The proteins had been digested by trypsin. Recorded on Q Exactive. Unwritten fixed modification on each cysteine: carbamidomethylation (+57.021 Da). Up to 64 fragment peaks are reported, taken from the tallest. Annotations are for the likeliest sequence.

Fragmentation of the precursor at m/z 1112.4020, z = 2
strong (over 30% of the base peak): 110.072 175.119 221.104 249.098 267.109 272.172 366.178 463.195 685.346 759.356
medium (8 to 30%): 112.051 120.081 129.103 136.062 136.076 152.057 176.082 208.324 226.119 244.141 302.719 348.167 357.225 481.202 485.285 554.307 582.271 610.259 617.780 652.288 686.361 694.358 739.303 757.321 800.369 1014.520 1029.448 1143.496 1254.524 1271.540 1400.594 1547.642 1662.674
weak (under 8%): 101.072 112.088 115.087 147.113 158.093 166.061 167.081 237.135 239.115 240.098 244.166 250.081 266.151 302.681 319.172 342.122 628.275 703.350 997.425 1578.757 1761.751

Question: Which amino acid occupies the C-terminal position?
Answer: Arginine, written R.

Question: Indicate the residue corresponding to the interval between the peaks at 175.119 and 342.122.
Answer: The residue mass of serine (S) with phosphorylation is 166.998, which matches the gap of 167.003.

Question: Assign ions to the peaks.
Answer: 175.119 y1 | 342.122 y2 | 267.109 b2 | 366.178 b3 | 481.202 b4 | 628.275 b5 | 757.321 b6 | 158.093 y1-NH3 | 244.141 y2-H3PO4 | 357.225 y3-H3PO4 | 485.285 y4-H3PO4 | 652.288 y5-H3PO4 | 249.098 b2-H2O | 348.167 b3-H2O | 463.195 b4-H2O | 610.259 b5-H2O | 739.303 b6-H2O | 239.115 a2 | 237.135 internal HV | 101.072 Q immonium | 110.072 H immonium | 112.088 R-NH3 immonium | 120.081 F immonium

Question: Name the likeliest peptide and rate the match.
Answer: EHVDFEQNNDDMS[Phospho]QIS[Phospho]R (firm, 99%)

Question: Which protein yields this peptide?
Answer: Chromo domain-containing protein (NCU06696, Q1K742), residues 773 to 789.

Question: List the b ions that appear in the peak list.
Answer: b2, b3, b4, b5 and b6.

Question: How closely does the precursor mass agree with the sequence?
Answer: The m/z calculates to 1112.4061, so the error is -3.7 ppm.

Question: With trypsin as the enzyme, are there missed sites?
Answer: Zero.